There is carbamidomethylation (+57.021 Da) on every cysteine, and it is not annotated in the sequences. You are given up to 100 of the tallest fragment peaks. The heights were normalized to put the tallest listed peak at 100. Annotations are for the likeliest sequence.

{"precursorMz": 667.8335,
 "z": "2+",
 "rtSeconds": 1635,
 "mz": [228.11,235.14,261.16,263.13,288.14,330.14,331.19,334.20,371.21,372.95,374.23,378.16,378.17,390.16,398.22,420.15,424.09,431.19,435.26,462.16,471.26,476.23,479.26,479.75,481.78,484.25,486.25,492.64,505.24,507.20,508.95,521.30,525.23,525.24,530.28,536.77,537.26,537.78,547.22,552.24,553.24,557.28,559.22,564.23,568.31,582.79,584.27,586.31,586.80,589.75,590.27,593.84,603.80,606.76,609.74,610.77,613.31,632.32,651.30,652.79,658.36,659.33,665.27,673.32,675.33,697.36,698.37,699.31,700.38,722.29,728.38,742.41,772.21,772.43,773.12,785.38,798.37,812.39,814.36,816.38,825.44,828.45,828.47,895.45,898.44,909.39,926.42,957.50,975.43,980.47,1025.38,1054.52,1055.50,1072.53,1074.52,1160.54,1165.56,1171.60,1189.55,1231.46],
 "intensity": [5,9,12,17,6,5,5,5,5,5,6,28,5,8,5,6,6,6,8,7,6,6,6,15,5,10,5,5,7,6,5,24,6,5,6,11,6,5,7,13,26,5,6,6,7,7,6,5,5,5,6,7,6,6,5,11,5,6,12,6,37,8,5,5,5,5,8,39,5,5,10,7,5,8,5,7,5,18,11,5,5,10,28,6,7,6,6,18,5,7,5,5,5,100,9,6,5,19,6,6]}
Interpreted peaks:
261.16: y2+
521.30: y4+
658.36: y5+
828.47: y7+
957.50: y8+
479.26: y8++
1072.53: y9+
536.77: y9++
1171.60: y10+
586.31: y10++
263.13: b2+
378.16: b3+
507.20: b4+
564.23: b5+
814.36: b7+
1074.52: b9+
1054.52: y9-H2O+
1055.50: y9-NH3+
235.14: a2+
659.33: precursor-NH3++
398.22: int. LHF
Matches:
1) YVDEGLHFINK, probability 99%
Modified residues: none
Formula: C62H91N15O18
Monoisotopic mass: 1333.6667 Da
Precursor mass error: -10.6 ppm
Intensity explained: 40%
Bond coverage: 8 of 10
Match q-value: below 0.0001
Neutral mass: 1333.652 Da
Order not fixed by the main ion series: F8-I9, N10-K11

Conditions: Recorded for this sample: organism: Macaca fascicularis; material: sperm. Digestion: trypsin. The data come from timsTOF Pro.